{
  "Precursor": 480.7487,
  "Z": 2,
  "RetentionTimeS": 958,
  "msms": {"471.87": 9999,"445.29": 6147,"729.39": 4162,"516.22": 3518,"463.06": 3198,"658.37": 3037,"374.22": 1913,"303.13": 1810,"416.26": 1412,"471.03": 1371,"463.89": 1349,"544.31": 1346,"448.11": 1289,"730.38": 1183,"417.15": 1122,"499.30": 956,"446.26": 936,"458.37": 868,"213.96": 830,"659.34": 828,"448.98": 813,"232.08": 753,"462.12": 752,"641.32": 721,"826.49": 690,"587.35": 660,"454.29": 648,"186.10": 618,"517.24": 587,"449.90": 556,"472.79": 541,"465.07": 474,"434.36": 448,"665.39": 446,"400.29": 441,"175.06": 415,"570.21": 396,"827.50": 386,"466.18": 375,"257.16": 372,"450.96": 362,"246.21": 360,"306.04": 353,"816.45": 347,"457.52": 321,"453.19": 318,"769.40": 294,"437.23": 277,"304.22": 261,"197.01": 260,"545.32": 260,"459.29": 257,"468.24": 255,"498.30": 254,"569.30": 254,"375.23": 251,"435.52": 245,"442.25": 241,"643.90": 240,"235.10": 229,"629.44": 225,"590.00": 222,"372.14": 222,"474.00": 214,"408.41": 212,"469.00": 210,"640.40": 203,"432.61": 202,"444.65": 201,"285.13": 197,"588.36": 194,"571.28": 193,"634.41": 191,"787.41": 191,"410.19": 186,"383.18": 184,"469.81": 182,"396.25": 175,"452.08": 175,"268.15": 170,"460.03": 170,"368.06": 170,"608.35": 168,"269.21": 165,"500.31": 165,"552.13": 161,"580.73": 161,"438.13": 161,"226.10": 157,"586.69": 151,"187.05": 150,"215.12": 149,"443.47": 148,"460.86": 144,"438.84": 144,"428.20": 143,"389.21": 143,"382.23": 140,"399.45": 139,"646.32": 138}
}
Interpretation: [+57.0215]-SSANVAAGAR
Reliability: 0.75
Not ruled out: something unlisted, 0.25
Ions assigned: 175.06 -> y1, 213.96 -> b2-H2O, 232.08 -> b2, 246.21 -> y2, 303.13 -> b3 or y3, 374.22 -> y4, 375.23 -> y4 iso1, 417.15 -> b4, 445.29 -> y5, 446.26 -> y5 iso1, 471.87 -> p-H2O^2, 498.30 -> b5-H2O, 499.30 -> b5-NH3, 500.31 -> b5-NH3 iso1, 516.22 -> b5, 517.24 -> b5 iso1, 544.31 -> y6, 545.32 -> y6 iso1, 569.30 -> b6-H2O, 570.21 -> b6-NH3, 571.28 -> b6-NH3 iso1, 587.35 -> b6, 588.36 -> b6 iso1, 658.37 -> y7, 659.34 -> y7 iso1, 729.39 -> y8, 730.38 -> y8 iso1, 769.40 -> b9-NH3, 816.45 -> y9

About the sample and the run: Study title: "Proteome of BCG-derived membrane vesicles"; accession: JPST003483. The sample originates from Mycobacterium tuberculosis variant bovis BCG. Recorded for this sample: strain: BCG; material: membrane vesicles; extract: SDS-PAGE in-gel tryptic digest. Digested with trypsin. Data acquired on LTQ Orbitrap Velos Pro. Fragment masses are of low resolution, good to about 0.5 m/z.